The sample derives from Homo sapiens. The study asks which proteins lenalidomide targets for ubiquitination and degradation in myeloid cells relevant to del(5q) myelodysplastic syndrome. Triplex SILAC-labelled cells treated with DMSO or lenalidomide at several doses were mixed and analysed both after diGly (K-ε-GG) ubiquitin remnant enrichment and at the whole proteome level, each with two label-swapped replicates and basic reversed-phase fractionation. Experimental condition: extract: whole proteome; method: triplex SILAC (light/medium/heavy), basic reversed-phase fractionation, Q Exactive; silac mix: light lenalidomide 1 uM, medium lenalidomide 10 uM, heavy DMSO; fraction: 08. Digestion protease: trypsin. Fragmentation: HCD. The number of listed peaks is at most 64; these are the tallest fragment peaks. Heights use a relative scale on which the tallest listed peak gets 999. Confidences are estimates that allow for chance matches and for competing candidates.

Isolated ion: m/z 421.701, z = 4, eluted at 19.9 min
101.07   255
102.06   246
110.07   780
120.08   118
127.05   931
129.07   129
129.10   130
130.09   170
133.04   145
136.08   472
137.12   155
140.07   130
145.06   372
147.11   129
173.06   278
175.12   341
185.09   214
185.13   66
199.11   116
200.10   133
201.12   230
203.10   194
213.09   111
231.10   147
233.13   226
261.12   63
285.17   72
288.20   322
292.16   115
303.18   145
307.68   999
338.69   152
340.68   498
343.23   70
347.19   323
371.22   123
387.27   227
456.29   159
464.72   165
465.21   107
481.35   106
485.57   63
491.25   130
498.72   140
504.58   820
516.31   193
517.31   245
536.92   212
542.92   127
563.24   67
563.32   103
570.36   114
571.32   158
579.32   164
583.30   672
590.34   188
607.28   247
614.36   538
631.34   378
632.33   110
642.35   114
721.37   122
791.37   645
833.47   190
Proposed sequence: GDGARPTTHC[Carbamidomethyl]DEVLR
Confidence: 99%
Mods: carbamidomethylation on C10; Formula: C67H110N24O25S; Bonds covered: 10 of 14; Taxon: Homo sapiens
Ion assignments:
| m/z | ion |
|---|---|
| 504.58 | y13+++ |
| 110.07 | imm H |
| 791.37 | y6+ |
| 631.34 | y5+ |
| 145.06 | a2+ |
| 175.12 | y1+ |
| 288.20 | y2+ |
| 173.06 | b2+ |
| 102.06 | imm E |
| 387.27 | y3+ |
| 516.31 | y4+ |
| 464.72 | y7++ |
| 133.04 | imm C(cam) |
| 542.92 | y14+++ |
| 285.17 | internal GAR |
| 485.57 | y12+++ |